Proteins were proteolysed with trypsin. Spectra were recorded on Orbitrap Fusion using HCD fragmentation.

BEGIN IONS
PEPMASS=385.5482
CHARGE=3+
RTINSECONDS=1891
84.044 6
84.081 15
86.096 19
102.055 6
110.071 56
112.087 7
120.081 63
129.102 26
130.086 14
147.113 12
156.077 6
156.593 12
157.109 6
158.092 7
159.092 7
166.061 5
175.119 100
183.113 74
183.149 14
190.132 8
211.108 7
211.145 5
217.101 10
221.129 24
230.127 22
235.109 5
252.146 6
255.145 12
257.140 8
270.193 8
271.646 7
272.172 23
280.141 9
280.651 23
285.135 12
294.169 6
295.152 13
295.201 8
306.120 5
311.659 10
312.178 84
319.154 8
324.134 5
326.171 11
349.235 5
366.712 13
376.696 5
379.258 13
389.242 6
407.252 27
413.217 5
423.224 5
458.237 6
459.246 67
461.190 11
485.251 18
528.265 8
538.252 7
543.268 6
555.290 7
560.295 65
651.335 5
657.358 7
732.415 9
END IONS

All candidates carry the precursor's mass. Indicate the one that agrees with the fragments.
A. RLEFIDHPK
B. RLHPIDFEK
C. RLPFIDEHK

The answer is B.

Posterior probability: 99%
Fragment annotation: 84.044: Imm-E-H2O, 84.081: Imm-K-NH3, 86.096: Imm-L/I, 102.055: Imm-E, 110.071: Imm-H, 112.087: Imm-R-NH3, 120.081: Imm-F, 129.102: y1-H2O, 130.086: y1-NH3, 147.113: y1, 270.193: b2, 326.171: y5 2+, 366.712: b6 2+, 379.258: a3, 389.242: b3-H2O, 407.252: b3, 423.224: y3, 538.252: y4, 651.335: y5, 732.415: b6